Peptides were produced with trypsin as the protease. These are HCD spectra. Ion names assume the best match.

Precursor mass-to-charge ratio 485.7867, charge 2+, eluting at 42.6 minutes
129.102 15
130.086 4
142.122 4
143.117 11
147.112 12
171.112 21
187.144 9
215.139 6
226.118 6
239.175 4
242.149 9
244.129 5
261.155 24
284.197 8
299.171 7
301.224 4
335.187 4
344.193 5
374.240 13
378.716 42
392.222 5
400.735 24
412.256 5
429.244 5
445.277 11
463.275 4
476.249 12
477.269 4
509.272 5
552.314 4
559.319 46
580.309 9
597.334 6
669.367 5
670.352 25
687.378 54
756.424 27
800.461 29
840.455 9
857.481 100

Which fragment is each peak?
129.102 -> y1-H2O, 130.086 -> y1-NH3, 143.117 -> a2, 147.112 -> y1, 171.112 -> b2, 242.149 -> int(LQ), 244.129 -> y2-NH3, 261.155 -> y2, 284.197 -> b3, 299.171 -> int(GLQ), 344.193 -> y6^2, 374.240 -> y3, 392.222 -> y7-NH3^2, 400.735 -> y7^2, 412.256 -> b4, 429.244 -> y8^2, 445.277 -> y4, 477.269 -> precursor-NH3^2, 509.272 -> b5-NH3, 559.319 -> y5, 580.309 -> b6-NH3, 597.334 -> b6, 670.352 -> y6-NH3, 687.378 -> y6, 800.461 -> y7, 840.455 -> y8-NH3, 857.481 -> y8

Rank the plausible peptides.
1. LGLQNALNK | 99%

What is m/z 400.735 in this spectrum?
mz=400.735; ion=y7^2; description=the last 7 residues (LQNALNK), charge 2+

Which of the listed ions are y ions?
y1, y2, y3, y4, y5, y6, y7 and y8.

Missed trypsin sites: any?
No missed cleavages.